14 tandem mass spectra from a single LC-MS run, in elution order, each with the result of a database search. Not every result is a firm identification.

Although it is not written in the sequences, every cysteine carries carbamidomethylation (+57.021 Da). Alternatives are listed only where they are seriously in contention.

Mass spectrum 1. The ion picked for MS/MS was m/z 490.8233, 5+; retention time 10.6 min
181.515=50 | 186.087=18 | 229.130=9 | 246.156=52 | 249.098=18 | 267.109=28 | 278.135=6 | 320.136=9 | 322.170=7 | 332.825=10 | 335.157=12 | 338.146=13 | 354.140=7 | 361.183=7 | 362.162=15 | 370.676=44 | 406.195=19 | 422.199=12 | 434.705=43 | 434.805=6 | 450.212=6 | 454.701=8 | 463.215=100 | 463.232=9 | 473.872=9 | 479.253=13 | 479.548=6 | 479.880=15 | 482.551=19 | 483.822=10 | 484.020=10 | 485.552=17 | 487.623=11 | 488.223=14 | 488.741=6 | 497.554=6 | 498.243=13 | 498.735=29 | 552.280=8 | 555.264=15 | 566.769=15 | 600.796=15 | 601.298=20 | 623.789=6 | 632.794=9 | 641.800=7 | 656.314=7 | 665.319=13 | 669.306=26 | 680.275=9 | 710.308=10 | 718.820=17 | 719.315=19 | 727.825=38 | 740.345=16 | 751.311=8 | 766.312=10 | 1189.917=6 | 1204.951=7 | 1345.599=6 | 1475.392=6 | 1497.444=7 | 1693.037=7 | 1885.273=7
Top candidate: EHALTHPHASSNGDAGGAANGHDAR (confidence 99%)
Modifications: none | Molecular formula: C98H148N38O37 | Measured neutral mass: 2449.080 Da
Marked peaks:
y2	246.156
y3	361.183
y4	498.243
y5	555.264
y5^2+	278.135
y6	669.306
y6^2+	335.157
y7	740.345
y7^2+	370.676
y8^2+	406.195
y9^2+	434.705
y10^2+	463.215
y11^2+	498.735
y11^3+	332.825
b2	267.109
b3	338.146
b5	552.280
b12^2+	641.800
b14^2+	727.825
b14^3+	485.552
y2-17	229.130
y7-17^2+	362.162
y10-17^2+	454.701
b2-18	249.098
b3-18	320.136
b9-18^2+	488.741
b12-18^2+	632.794
b14-18^2+	718.820
b14-17^2+	719.315
int. AN	186.087

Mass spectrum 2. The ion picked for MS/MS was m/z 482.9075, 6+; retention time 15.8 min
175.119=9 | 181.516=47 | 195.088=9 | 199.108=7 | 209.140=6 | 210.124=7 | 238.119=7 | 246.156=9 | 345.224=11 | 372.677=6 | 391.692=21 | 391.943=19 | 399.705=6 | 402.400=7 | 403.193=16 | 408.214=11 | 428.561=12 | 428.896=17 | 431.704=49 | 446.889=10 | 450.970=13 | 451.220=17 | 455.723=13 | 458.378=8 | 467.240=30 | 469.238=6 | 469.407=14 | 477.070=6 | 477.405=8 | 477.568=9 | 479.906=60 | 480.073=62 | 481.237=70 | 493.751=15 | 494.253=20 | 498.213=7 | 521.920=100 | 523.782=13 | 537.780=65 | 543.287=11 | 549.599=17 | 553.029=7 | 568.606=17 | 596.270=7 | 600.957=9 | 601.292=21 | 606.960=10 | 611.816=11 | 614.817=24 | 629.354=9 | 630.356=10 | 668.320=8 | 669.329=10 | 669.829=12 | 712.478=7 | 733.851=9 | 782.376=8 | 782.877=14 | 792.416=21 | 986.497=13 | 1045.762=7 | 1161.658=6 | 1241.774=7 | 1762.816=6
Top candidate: HVM(ox)NLGHGVLPGTPEDHVGHYFHVAR (confidence 99%)
Modifications: oxidation on M3 | Molecular formula: C129H190N40O35S | Measured neutral mass: 2891.401 Da
Marked peaks:
y1	175.119
y2	246.156
y3	345.224
y5	629.354
y6	792.416
y8	986.497
y8^2+	493.751
y9^2+	543.287
y10^2+	611.816
y10^3+	408.214
y11^2+	669.329
y12^2+	733.851
y13^2+	782.376
y13^3+	521.920
y16^3+	606.960
b4	498.213
b6	668.320
b7^2+	403.193
b8^2+	431.704
b9^2+	481.237
b10^2+	537.780
b12^2+	614.817
a2	209.140
parent-18^6+	479.906
parent-17^6+	480.073
int. GH	195.088
int. TP	199.108
y11^2+ isotope	669.829
y13^2+ isotope	782.877

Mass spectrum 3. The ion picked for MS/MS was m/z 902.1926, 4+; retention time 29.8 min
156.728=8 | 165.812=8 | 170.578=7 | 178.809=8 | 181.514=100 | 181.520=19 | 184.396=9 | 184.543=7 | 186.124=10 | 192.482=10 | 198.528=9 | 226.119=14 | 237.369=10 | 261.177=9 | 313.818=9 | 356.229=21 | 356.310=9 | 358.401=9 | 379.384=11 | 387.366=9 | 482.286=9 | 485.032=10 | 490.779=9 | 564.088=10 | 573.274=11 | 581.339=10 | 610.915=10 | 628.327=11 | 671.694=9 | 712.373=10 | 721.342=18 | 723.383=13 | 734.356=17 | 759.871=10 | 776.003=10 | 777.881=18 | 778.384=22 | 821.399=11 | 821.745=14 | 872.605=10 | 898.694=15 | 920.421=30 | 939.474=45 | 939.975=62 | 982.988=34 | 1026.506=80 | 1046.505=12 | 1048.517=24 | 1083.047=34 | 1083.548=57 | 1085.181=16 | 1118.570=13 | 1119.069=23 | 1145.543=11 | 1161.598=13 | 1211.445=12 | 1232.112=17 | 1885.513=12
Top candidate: GGKLPQMGSSSGGPEALSSPLDEYVIKADAPNYGGR (confidence 90%)
Modifications: none | Molecular formula: C155H245N43O54S | Measured neutral mass: 3604.741 Da
Marked peaks:
y7	734.356
y9	920.421
y10	1048.517
y11	1161.598
y17^2+	939.474
y18^2+	982.988
y19^2+	1026.506
y20^2+	1083.047
y21^2+	1118.570
b4	356.229
b6	581.339
b7	712.373
b16^2+	721.342
b17^2+	777.881
b18^2+	821.399
b3-17	226.119
b17^2+ isotope	778.384
y17^2+ isotope	939.975
y20^2+ isotope	1083.548
y21^2+ isotope	1119.069

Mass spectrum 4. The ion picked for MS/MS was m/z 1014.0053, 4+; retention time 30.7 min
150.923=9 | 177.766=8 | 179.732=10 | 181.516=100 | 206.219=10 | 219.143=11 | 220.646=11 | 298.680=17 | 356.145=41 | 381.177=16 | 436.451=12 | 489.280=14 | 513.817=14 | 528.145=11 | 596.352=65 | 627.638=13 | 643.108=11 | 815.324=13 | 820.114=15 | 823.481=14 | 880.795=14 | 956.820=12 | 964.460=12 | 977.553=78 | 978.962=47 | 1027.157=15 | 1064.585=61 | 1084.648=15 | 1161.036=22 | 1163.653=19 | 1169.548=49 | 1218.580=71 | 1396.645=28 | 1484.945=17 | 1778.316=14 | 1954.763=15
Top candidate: QFQRPDRGGSGGDLDAEVAPPADVPEEVVSPGGGLPPNLR (confidence 60%); or none of these (confidence 40%)
Measured neutral mass: 4051.992 Da
Marked peaks:
y5	596.352
y5^2+	298.680
y8	823.481
y10	977.553
y10^2+	489.280
y11	1064.585
y12	1163.653
b19^2+	978.962
b24^2+	1218.580
b11-17	1169.548
int. PEE	356.145
int. PPAD	381.177

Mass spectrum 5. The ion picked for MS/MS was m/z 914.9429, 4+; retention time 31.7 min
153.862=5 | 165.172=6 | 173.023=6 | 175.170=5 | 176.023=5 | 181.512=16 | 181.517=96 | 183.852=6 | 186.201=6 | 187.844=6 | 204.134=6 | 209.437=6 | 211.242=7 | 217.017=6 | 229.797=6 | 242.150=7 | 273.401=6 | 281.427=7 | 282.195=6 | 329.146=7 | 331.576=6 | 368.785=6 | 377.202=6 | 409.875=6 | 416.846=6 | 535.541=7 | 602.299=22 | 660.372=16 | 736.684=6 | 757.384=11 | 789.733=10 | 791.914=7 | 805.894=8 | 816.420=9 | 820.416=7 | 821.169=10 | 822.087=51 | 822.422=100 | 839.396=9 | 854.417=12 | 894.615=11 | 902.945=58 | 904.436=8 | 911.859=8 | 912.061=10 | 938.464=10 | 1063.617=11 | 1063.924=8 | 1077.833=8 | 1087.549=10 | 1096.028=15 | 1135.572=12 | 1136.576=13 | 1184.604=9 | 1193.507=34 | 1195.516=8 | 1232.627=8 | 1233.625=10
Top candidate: AEQGFGLACCVPPPPSLAPPPPRPDTAATDAGAADGK (confidence 90%)
Modifications: only the fixed ones | Molecular formula: C158H246N44O52S2 | Measured neutral mass: 3655.742 Da
Marked peaks:
y2	204.134
y17^2+	805.894
y18^2+	854.417
y19^2+	902.945
y19^3+	602.299
y20^2+	938.464
y24^2+	1135.572
y24^3+	757.384
y25^3+	789.733
y26^2+	1232.627
y26^3+	822.087
b3	329.146
b11	1193.507
int. GLA	242.150
y26^3+ isotope	822.422

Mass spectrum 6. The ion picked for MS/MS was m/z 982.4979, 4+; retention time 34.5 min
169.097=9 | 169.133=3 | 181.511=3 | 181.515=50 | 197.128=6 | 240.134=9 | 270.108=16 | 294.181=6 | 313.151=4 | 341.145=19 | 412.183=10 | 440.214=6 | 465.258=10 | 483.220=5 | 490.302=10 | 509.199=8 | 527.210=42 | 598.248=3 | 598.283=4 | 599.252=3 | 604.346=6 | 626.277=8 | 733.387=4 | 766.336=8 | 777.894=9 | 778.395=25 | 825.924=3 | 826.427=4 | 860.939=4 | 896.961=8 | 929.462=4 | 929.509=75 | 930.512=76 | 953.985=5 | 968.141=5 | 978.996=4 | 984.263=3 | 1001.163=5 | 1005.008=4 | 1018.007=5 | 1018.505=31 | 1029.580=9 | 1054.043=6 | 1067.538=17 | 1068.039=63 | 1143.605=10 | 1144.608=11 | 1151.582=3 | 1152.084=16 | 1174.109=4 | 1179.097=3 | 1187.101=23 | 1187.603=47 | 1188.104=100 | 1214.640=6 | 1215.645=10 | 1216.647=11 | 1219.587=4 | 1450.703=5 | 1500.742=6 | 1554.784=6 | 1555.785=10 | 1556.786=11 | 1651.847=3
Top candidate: LNAGASVLHSIYSQHAAAGGEVPAAPGDAADVPVENPVFK (confidence 90%)
Modifications: none | Molecular formula: C174H268N48O56 | Measured neutral mass: 3925.962 Da
Marked peaks:
y2	294.181
y3^2+	197.128
y4	490.302
y5	604.346
y6	733.387
y8	929.509
y8^2+	465.258
y10	1143.605
y11	1214.640
y15	1554.784
y15^2+	777.894
b17^2+	860.939
b21^2+	1018.007
b22^2+	1067.538
b24^2+	1151.582
b25^2+	1187.101
int. PAA	240.134
int. PGD	270.108
int. ENP	341.145
int. PGDAA	412.183
int. PVEN	440.214
int. PGDAAD	527.210
y8 isotope	930.512
y10 isotope	1144.608
b25^2+ isotope	1187.603
b25^2+ 2nd isotope	1188.104
y15 isotope	1555.785
y15 2nd isotope	1556.786

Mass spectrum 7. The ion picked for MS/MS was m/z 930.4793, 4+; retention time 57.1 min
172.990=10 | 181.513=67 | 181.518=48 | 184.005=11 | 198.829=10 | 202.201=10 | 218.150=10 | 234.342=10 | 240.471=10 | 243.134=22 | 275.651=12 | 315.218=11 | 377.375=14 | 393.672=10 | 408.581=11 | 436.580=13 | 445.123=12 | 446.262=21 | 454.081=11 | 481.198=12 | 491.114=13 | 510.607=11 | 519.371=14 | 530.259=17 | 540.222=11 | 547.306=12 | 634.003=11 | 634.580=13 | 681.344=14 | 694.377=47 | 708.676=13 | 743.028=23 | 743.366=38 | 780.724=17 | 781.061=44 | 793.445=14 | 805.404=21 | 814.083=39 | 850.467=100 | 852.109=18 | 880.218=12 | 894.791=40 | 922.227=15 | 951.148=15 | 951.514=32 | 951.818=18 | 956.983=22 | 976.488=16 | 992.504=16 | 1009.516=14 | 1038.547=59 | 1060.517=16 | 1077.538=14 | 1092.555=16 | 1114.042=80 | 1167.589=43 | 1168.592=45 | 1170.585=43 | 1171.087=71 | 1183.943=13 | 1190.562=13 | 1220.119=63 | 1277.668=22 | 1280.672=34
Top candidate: KIHTFTESDPSKINWGAAGADIVIESTGVFTDIAK (confidence 90%)
Modifications: none | Molecular formula: C167H260N42O54 | Measured neutral mass: 3717.888 Da
Marked peaks:
y2	218.150
y4	446.262
y5	547.306
y6	694.377
y7	793.445
y8	850.467
y9	951.514
y10	1038.547
y11	1167.589
y12	1280.672
b9^2+	530.259
b17^2+	956.983
b18^2+	992.504
b21^2+	1114.042
b21^3+	743.028
b22^2+	1170.585
b22^3+	780.724
b23^2+	1220.119
int. IE	243.134
b21^3+ isotope	743.366
b22^3+ isotope	781.061
y11 isotope	1168.592
b22^2+ isotope	1171.087

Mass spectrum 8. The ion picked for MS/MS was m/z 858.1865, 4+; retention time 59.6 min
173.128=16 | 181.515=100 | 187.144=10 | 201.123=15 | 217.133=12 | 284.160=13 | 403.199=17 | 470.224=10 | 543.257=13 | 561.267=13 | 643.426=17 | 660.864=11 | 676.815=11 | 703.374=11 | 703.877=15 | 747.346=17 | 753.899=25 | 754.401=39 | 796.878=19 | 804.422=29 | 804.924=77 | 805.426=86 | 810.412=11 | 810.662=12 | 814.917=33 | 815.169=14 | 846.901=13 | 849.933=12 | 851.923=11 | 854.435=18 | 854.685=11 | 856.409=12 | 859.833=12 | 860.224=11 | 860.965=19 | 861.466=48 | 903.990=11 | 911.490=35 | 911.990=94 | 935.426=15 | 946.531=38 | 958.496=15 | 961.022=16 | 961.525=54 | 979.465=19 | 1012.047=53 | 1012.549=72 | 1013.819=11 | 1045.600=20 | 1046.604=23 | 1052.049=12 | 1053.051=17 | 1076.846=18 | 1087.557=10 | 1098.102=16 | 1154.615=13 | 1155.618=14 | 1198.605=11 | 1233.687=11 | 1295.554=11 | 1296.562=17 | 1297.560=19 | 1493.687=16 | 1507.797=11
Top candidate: ASPFSACTLSTDGLTVTLTTSSWVSTDKLNIR (confidence 90%)
Modifications: only the fixed ones | Molecular formula: C148H241N39O52S | Measured neutral mass: 3428.717 Da
Marked peaks:
y5	643.426
y8	946.531
y9	1045.600
y12^2+	703.374
y13^2+	753.899
y14^2+	804.422
y15^2+	860.965
y16^2+	911.490
y17^2+	961.022
b4	403.199
b6	561.267
b9	935.426
b13	1295.554
b6-18	543.257
y12^2+ isotope	703.877
y13^2+ isotope	754.401
y9 isotope	1046.604
b13 isotope	1296.562
b13 2nd isotope	1297.560

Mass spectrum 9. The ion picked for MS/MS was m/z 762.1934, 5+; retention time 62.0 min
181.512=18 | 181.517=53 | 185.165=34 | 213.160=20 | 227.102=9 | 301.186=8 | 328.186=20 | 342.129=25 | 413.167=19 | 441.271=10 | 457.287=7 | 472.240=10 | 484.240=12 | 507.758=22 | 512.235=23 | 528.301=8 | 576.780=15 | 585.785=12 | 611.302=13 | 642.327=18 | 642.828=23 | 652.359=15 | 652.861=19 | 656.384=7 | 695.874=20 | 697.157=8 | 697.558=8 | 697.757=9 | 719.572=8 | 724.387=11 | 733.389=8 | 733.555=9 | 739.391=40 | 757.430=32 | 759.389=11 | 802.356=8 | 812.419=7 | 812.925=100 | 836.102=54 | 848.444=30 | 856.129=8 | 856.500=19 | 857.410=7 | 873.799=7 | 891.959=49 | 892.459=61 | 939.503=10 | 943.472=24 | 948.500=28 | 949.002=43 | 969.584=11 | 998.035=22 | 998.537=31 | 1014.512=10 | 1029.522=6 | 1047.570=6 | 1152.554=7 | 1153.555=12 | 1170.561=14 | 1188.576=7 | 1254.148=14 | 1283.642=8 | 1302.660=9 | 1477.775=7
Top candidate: LVDISSAQEASSLPEDAVVLSAFSSGGGYLVTAQRPGK (confidence 99%)
Modifications: none | Molecular formula: C166H268N44O58 | Measured neutral mass: 3805.931 Da
Marked peaks:
y3	301.186
y4	457.287
y6	656.384
y7	757.430
y8	856.500
y9	969.584
y13^2+	652.359
y14^2+	695.874
y15	1477.775
y15^2+	739.391
y16^2+	812.925
y17^2+	848.444
y18^2+	891.959
y19^2+	948.500
y20^2+	998.035
y21^2+	1047.570
y25^3+	836.102
y26^3+	873.799
b2	213.160
b3	328.186
b4	441.271
b5	528.301
b9	943.472
b10	1014.512
b12	1188.576
y19-18^2+	939.503
b12-18	1170.561
b13-18	1283.642
a2	185.165
int. PE	227.102
int. PED	342.129
int. PEDA	413.167
int. PEDAV	512.235
int. PEDAVV	611.302
y13^2+ isotope	652.861
y18^2+ isotope	892.459
y19^2+ isotope	949.002
y20^2+ isotope	998.537

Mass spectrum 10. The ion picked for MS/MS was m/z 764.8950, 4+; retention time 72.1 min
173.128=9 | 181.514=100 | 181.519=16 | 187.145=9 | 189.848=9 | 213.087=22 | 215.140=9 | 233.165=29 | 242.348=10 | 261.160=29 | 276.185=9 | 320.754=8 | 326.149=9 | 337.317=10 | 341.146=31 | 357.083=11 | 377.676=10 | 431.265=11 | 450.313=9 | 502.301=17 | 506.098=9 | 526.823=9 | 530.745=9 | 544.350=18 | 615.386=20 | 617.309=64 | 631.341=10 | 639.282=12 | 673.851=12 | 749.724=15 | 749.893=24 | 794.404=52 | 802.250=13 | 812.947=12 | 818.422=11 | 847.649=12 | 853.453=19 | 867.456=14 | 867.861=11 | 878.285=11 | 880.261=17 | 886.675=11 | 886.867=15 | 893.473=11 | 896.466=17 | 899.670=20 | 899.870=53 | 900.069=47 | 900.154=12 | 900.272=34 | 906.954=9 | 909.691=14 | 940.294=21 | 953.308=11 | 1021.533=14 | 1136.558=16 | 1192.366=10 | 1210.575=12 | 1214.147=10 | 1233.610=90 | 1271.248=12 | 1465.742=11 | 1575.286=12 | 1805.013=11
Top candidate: IFIGIAPTASTNYDFVIPDQVYNLEGAK (confidence 90%)
Modifications: none | Molecular formula: C142H214N32O43 | Measured neutral mass: 3055.551 Da
Marked peaks:
y6	631.341
y7	794.404
y8	893.473
y9	1021.533
y10	1136.558
y11	1233.610
y11^2+	617.309
y12^2+	673.851
b2	261.160
b4	431.265
b5	544.350
b6	615.386
a2	233.165
int. PDQ	341.146

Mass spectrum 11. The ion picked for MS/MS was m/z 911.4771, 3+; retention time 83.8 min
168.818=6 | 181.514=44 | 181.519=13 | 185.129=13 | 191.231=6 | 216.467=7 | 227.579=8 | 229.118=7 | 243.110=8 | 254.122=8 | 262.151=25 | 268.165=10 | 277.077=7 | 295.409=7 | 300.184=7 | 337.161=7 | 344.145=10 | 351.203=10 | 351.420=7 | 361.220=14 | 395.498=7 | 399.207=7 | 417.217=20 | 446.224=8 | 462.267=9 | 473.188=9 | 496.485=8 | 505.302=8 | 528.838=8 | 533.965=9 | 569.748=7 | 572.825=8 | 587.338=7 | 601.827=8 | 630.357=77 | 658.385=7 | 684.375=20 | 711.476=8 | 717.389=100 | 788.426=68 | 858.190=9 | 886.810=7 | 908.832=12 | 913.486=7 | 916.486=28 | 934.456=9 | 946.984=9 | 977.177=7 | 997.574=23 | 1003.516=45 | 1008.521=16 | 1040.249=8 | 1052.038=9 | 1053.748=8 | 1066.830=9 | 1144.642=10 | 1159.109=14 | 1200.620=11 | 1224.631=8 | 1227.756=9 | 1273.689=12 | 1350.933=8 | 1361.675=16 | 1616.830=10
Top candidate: IAMTPAVSLLFEVEDLSQASPATVSR (confidence 99%)
Modifications: none | Molecular formula: C120H198N30O40S | Measured neutral mass: 2731.409 Da
Marked peaks:
y2	262.151
y3	361.220
y4	462.267
y6	630.357
y7	717.389
y8	788.426
y9	916.486
y10	1003.516
b2	185.129
b4	417.217
b7	684.375
b10	997.574
b11	1144.642
b12	1273.689
b15	1616.830
y23-17^2+	1200.620
b4-18	399.207
int. EV	229.118
int. PAV	268.165
int. VED	344.145
int. EVED	473.188

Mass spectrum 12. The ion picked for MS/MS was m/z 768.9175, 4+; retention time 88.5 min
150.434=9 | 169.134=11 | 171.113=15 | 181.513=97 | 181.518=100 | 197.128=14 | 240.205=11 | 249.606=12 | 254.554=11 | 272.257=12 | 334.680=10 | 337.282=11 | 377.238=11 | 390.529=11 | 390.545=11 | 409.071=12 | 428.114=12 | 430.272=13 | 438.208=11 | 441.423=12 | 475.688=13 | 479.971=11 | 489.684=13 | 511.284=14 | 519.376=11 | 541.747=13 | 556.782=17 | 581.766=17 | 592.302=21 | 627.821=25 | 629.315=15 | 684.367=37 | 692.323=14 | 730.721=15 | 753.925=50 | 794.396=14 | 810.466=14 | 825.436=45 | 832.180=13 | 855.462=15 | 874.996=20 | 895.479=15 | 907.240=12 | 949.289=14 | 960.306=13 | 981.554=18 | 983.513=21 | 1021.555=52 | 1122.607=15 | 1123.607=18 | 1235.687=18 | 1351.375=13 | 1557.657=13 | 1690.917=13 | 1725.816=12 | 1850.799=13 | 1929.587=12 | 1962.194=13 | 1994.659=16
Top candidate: AVSGGLAEGLQEAAAQLSALLTPVPVPYHGR (confidence 90%)
Modifications: none | Molecular formula: C137H222N38O42 | Measured neutral mass: 3071.641 Da
Marked peaks:
y5	629.315
y7	825.436
y9	1021.555
y9^2+	511.284
y10	1122.607
y11	1235.687
y14^2+	753.925
y15^2+	810.466
b2	171.113
b10	855.462
b11	983.513
y10 isotope	1123.607

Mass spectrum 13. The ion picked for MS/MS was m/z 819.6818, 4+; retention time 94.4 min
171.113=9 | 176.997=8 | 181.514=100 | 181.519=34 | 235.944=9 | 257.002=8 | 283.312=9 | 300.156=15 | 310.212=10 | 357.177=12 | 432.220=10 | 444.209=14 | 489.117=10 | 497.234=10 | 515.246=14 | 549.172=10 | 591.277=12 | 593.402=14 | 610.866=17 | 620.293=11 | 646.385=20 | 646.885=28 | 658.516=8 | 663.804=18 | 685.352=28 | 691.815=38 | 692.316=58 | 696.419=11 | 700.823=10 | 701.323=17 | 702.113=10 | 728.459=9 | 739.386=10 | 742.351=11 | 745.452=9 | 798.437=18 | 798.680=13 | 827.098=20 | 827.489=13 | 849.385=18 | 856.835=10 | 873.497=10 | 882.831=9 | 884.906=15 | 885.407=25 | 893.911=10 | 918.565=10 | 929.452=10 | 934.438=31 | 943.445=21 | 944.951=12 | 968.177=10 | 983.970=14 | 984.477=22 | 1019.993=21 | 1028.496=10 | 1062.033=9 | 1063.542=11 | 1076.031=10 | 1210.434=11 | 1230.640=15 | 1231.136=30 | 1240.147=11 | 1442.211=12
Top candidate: DALGSAGIIPVLLAVVADTVGSGGGGGTMGHLAGER (confidence 90%)
Modifications: none | Molecular formula: C140H235N41O47S | Measured neutral mass: 3274.698 Da
Marked peaks:
y4	432.220
y7	739.386
y10	1028.496
y16^2+	700.823
y20^2+	893.911
y21^2+	943.445
b3	300.156
b4	357.177
b5	444.209
b6	515.246
b8	685.352
b9	798.437
y13-18^2+	591.277
y16-18^2+	691.815
y19-18^2+	849.385
y20-18^2+	884.906
y21-18^2+	934.438
y22-18^2+	983.970
y23-17^2+	1019.993
y24-18^2+	1076.031
y27-18^2+	1230.640
y27-17^2+	1231.136
b6-18	497.234
int. LG	171.113
int. IPV	310.212
int. PVLLAV	593.402
y16-18^2+ isotope	692.316
y20-18^2+ isotope	885.407
y22-18^2+ isotope	984.477

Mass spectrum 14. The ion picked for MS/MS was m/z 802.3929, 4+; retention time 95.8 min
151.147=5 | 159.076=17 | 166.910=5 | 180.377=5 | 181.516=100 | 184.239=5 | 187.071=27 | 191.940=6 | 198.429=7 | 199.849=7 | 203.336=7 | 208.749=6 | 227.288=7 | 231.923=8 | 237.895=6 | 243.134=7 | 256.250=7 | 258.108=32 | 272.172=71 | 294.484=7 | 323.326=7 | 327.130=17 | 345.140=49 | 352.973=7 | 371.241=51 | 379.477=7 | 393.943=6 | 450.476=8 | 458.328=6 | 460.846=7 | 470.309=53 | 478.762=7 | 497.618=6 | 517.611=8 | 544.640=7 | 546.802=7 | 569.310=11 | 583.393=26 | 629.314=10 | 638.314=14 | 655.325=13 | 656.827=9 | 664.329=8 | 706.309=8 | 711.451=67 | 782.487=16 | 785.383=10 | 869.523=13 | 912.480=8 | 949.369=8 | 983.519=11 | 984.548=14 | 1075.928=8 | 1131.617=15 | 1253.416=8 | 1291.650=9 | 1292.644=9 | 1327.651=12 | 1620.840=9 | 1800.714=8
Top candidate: DAASPPVFQLETAMGSAIECFDSAGAIVVPR (confidence 99%)
Modifications: only the fixed ones | Molecular formula: C140H220N36O46S2 | Measured neutral mass: 3205.542 Da
Marked peaks:
y2	272.172
y3	371.241
y4	470.309
y5	583.393
y7	711.451
y8	782.487
y9	869.523
y10	984.548
y11	1131.617
y12	1291.650
b2	187.071
b3	258.108
b4	345.140
b7	638.314
b8	785.383
b13	1327.651
b4-18	327.130
a2	159.076
int. LE	243.134
int. PPVFQ	569.310
y12 isotope	1292.644

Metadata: The sample was prepared from Chlamydomonas reinhardtii. Recorded for this sample: strain: CC-4422 (dhc1b-3, mt+); genotype: dhc1b-3 temperature-sensitive dynein-2 heavy chain mutant; material: cilia; treatment: 34 °C for 10 hours, in situ DSSO cross-linking; medium: Tris-acetate-phosphate (TAP); extract: DSSO cross-linked peptides, size exclusion chromatography fraction; fraction: SEC B2. Proteolysis: trypsin. Instrument | Orbitrap Eclipse.